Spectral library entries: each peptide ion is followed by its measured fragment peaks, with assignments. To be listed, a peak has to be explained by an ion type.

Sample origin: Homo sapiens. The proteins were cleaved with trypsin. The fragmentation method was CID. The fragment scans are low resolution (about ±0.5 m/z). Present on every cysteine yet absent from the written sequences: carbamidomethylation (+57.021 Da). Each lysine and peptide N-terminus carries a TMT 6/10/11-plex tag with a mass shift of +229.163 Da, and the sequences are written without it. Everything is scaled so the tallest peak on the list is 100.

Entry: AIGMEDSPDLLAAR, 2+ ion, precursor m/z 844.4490
[273.19, 7] = a1
[300.16, 4] = y3-NH3
[301.23, 21] = b1
[386.32, 7] = a2
[414.30, 22] = b2
[430.30, 4] = y4
[471.33, 18] = b3
[526.30, 5] = y5-NH3
[543.34, 100] = y5
[544.31, 13] = y5 isotope
[602.44, 17] = b4
[641.28, 7] = y6-NH3
[658.31, 12] = y6
[731.35, 30] = b5
[755.24, 13] = y7
[835.41, 23] = precursor-H2O^2+
[933.54, 20] = b7
[957.59, 18] = y9
[1086.50, 9] = y10
[1145.61, 71] = b9
[1217.48, 8] = y11
[1258.47, 5] = b10
[1274.56, 29] = y12
[1275.50, 8] = y12 isotope
[1371.67, 5] = b11
[1387.68, 13] = y13
[1388.69, 7] = y13 isotope
[1442.73, 4] = b12
[1513.83, 7] = b13
Confidence in the match: 0.99

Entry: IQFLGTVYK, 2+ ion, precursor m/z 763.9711
[315.26, 21] = a1
[343.25, 39] = b1
[376.28, 36] = y1
[443.26, 7] = a2
[471.23, 48] = b2
[472.10, 5] = b2 isotope
[539.25, 70] = y2
[540.29, 6] = y2 isotope
[590.30, 18] = a3
[618.25, 60] = b3
[619.34, 9] = b3 isotope
[638.46, 31] = y3
[703.35, 13] = a4
[731.27, 67] = b4
[732.38, 15] = b4 isotope
[739.32, 22] = y4
[755.02, 62] = precursor-H2O^2+
[788.47, 25] = b5
[796.36, 100] = y5
[797.44, 12] = y5 isotope
[861.47, 6] = a6
[889.46, 25] = b6
[909.41, 49] = y6
[910.49, 8] = y6 isotope
[970.69, 26] = b7-H2O
[988.69, 36] = b7
[1056.50, 43] = y7
[1057.51, 11] = y7 isotope
[1151.77, 26] = b8
[1167.64, 16] = y8-NH3
[1184.61, 54] = y8
[1185.62, 11] = y8 isotope
Confidence in the match: 0.99

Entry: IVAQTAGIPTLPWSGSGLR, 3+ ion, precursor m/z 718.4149
[345.20, 3] = y3
[430.24, 5] = y8^2+
[435.77, 26] = b7^2+
[442.28, 2] = b2
[489.29, 3] = y5
[492.41, 48] = b8^2+
[540.88, 5] = b9^2+
[576.68, 12] = y11-H2O^2+
[585.92, 100] = y11^2+
[591.48, 4] = b10^2+
[638.99, 48] = b11-H2O^2+
[641.33, 5] = b4
[647.95, 13] = b11^2+
[706.61, 4] = y14^2+
[742.39, 2] = b5
[789.61, 3] = b13^2+
[813.37, 6] = b6
[859.34, 52] = y8
[860.40, 11] = y8 isotope
[870.65, 58] = b7
[972.43, 2] = y9
[983.56, 59] = b8
[984.59, 16] = b8 isotope
[1170.57, 54] = y11
[1171.70, 26] = y11 isotope
[1294.72, 2] = b11
Confidence in the match: 0.99

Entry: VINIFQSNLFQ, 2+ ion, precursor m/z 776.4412
[294.16, 39] = y2
[329.18, 5] = b1
[407.21, 6] = y3
[442.29, 10] = b2
[521.28, 5] = y4
[556.22, 7] = b3
[608.22, 17] = y5
[609.21, 4] = y5 isotope
[669.32, 36] = b4
[670.51, 6] = b4 isotope
[736.18, 16] = y6
[737.20, 7] = y6 isotope
[816.40, 25] = b5
[817.52, 5] = b5 isotope
[883.32, 22] = y7
[884.44, 5] = y7 isotope
[944.49, 36] = b6
[945.54, 4] = b6 isotope
[1031.66, 14] = b7
[1110.54, 7] = y9
[1145.85, 19] = b8
[1258.96, 100] = b9
[1405.79, 30] = b10
[1406.78, 9] = b10 isotope
Confidence in the match: 0.99

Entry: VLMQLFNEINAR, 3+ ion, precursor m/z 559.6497
[246.10, 7] = y2
[351.34, 17] = b4^2+
[360.23, 36] = y3
[361.34, 4] = y3 isotope
[407.84, 57] = b5^2+
[432.19, 19] = y7^2+
[442.30, 9] = b2
[473.19, 59] = y4
[474.17, 16] = y4 isotope
[481.39, 46] = b6^2+
[488.89, 12] = y8^2+
[538.48, 10] = b7^2+
[573.31, 15] = b3
[574.20, 2] = b3 isotope
[602.73, 100] = b8^2+
[659.38, 17] = b9^2+
[701.25, 57] = b4
[702.30, 12] = b4 isotope
[716.24, 63] = y6 or b10^2+
[814.35, 66] = b5
[815.42, 14] = b5 isotope
[846.31, 20] = y7-NH3
[847.38, 4] = y7-NH3 isotope
[863.42, 25] = y7
[864.37, 5] = y7 isotope
[961.45, 13] = b6
[962.60, 3] = b6 isotope
[976.40, 4] = y8
Confidence in the match: 0.99